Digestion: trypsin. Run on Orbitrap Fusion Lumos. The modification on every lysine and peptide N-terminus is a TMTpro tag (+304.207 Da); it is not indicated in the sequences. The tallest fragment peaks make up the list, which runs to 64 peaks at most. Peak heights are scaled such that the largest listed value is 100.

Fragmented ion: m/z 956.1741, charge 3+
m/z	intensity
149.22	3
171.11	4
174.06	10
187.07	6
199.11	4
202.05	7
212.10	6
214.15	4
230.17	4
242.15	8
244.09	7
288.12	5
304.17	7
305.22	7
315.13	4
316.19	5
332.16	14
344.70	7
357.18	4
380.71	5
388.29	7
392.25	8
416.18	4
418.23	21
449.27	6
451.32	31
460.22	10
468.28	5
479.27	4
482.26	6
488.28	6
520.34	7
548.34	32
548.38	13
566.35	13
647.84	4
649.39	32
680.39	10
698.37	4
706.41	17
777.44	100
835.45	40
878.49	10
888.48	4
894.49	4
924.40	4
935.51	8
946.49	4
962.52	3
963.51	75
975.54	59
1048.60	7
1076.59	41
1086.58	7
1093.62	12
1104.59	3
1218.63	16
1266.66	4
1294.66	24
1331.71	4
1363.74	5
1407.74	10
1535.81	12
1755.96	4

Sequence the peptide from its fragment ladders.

Given a precursor m/z of 956.1741 and a charge of 3+, the neutral mass equals 2865.500 Da.

y series, C-terminal residue first, counted from water plus a proton (19.018):
y1 451.32: +432.30 = K(+304.21)
y2 566.35: +115.03 = D
y3 680.39: +114.04 = N
y4 777.44: +97.05 = P
y5 878.49: +101.05 = T
y6 975.54: +97.05 = P
y7 1104.59: +129.05 = E
y8 1218.63: +114.04 = N
y9 1331.71: +113.08 = L/I
Final y -> MH+: 1534.80 = a gap that this step does not resolve

From the N-terminus, the b series, with one proton (1.007) as its origin:
b1 392.25: +391.24 = S with the terminal +304.21
b2 449.27: +57.02 = G
b3 548.34: +99.07 = V
b4 649.39: +101.05 = T
b5 706.41: +57.02 = G
b6 835.45: +129.04 = E
b7 963.51: +128.06 = Q
b8 1076.59: +113.08 = L/I
b? 1294.66: +218.07 = tentatively A + M(+15.99), or M + S, order unknown
b? 1407.74: +113.08 = L/I
b? 1535.81: +128.07 = Q

Result: SGVTGEQL[218.07 Da]LQLNEPTPNDK, incomplete where a mass is shown. Mass does not tell L from I, so L stands for either.

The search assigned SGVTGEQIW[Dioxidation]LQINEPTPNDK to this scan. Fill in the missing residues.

218.07: W[Dioxidation], 218.069 by calculation
The whole peptide comes to 2865.501 Da, against 2865.500 measured.

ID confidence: 90%
Peaks accounted for: 171.11 = int PT-CO | 187.07 = int GE | 199.11 = int PT | 212.10 = int PN | 214.15 = int QI-CO | 242.15 = int QI | 244.09 = int NE | 288.12 = int TGE | 304.17 = int IW[Dioxidation]-CO | 305.22 = cleaved tag | 315.13 = int GEQ | 332.16 = int IW[Dioxidation] | 357.18 = int INE | 380.71 = y4-NH3 2+ | 392.25 = b1 | 416.18 = int TGEQ | 449.27 = b2 | 451.32 = y1 | 460.22 = int QIW[Dioxidation] | 479.27 = y6-H2O 2+ | 488.28 = y6 2+ | 520.34 = a3 | 548.34 = b3 | 566.35 = y2 | 649.39 = b4 | 680.39 = y3 | 706.41 = b5 | 777.44 = y4 | 835.45 = b6 | 878.49 = y5 | 935.51 = a7 | 963.51 = b7 | 975.54 = y6 | 1048.60 = a8 | 1076.59 = b8 | 1086.58 = y7-H2O | 1104.59 = y7 | 1218.63 = y8 | 1266.66 = a9 | 1294.66 = b9 | 1331.71 = y9 | 1407.74 = b10 | 1535.81 = b11